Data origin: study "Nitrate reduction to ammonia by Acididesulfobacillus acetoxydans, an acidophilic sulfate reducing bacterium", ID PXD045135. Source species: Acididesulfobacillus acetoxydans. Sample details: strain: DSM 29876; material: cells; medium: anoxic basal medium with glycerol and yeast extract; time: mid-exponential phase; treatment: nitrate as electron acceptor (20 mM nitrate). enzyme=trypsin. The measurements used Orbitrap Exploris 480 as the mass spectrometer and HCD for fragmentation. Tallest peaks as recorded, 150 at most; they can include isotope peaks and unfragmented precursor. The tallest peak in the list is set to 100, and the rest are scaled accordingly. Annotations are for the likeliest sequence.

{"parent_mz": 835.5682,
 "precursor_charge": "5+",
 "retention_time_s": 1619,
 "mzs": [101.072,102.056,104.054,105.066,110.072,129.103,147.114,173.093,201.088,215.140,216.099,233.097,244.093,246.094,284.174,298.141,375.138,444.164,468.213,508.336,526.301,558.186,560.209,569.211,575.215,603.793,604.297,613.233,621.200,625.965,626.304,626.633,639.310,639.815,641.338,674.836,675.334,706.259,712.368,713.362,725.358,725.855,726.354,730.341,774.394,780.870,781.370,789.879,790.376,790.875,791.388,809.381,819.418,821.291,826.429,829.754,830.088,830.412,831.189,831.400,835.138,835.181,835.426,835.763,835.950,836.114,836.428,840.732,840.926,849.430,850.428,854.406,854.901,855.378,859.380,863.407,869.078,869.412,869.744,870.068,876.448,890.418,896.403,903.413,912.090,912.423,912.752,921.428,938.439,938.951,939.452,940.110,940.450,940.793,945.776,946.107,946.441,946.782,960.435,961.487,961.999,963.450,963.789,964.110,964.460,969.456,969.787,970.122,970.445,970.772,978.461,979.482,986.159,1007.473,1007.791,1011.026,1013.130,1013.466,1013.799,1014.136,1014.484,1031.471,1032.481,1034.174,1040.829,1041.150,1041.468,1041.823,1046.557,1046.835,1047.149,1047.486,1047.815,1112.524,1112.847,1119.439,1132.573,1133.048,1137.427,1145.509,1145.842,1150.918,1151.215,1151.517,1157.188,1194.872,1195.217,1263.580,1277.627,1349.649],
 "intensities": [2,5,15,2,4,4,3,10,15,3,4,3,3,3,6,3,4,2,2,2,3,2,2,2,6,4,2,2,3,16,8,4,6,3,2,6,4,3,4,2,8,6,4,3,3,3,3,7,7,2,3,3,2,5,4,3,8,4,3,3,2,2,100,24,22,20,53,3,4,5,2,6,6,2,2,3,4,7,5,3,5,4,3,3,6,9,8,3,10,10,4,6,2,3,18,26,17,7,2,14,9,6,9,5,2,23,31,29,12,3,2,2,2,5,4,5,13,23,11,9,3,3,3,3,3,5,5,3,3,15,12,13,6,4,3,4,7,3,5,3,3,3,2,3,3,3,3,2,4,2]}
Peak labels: y1 +K at 147.11, y2 +H at 284.17, y4 +LE at 526.30, y5 +D at 641.34, y6 +A at 712.37, y7 +H at 849.43, y8 +E at 978.46, y10^2 +DL at 603.79, y11 +A at 1277.63, y11^2 at 639.31, y12^2 +A at 674.84, y13^2 +T at 725.36, y14^2 +E at 789.88, y15^2 +E at 854.41, y17^2 +PA at 938.44, y17^3 at 625.97, y23^3 at 869.08, y24^3 +E at 912.09, y25^3 +T at 945.78, y26^3 +A at 969.46, y27^3 +M at 1013.13, y28^3 +T at 1046.84, b2 +AE at 201.09, b5 +MNE at 575.22, b6 +M at 706.26, b7 +D at 821.29, b10 +SQT at 1137.43, y1-H2O at 129.10, y14-H2O^2 at 780.87, b5-NH3 at 558.19, a2 at 173.09, int(SQ) at 216.10, int(TM) at 233.10, int(NE) at 244.09, int(MN) at 246.09, int(EPA) at 298.14, int(EMN) at 375.14, immonium Q at 101.07, immonium E at 102.06, immonium M at 104.05, immonium H at 110.07, y10^2 13C at 604.30, y17^3 13C at 626.30, y17^3 13C2 at 626.63, y11^2 13C at 639.82, y12^2 13C at 675.33, y13^2 13C at 725.86, y13^2 13C2 at 726.35, y14-H2O^2 13C at 781.37, y14^2 13C at 790.38, y14^2 13C2 at 790.88, y7 13C at 850.43, y15^2 13C at 854.90, y23^3 13C at 869.41, y23^3 13C2 at 869.74, y24^3 13C at 912.42, y24^3 13C2 at 912.75, y25^3 13C at 946.11, y25^3 13C2 at 946.44, y25^3 13C3 at 946.78, y26^3 13C at 969.79, y26^3 13C2 at 970.12, y27^3 13C at 1013.47, y27^3 13C2 at 1013.80, y27^3 13C3 at 1014.14
Peptide: AEMNEMDSQTMATESVREEEPAEETAADLEHADLEHK
Estimated confidence: secure, 99%
Mods: none; Elemental formula: C168H265N47O71S3; Monoisotopic mass: 4172.7733 Da; Precursor error: +7.5 ppm; Share of listed intensity explained: 49%; Bonds covered: 24 of 36; Protein match: 4-hydroxy-3-methylbut-2-enyl diphosphate reductase (ispH, A0A8S0WGN4); Neutral mass: 4172.805 Da; Cleavage: one end was not made by the enzyme